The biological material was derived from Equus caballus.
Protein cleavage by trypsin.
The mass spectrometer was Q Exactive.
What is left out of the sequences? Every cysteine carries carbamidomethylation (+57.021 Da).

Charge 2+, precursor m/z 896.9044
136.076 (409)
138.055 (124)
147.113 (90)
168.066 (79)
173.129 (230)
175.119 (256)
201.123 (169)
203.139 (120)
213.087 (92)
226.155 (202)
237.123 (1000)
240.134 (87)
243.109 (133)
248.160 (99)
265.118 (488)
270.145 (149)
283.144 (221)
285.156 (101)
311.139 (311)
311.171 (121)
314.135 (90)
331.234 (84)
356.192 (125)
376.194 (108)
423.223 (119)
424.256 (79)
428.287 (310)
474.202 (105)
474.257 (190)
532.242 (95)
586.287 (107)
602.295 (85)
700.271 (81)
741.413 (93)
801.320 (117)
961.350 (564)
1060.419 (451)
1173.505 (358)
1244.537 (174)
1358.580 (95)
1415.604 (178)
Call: no reliable match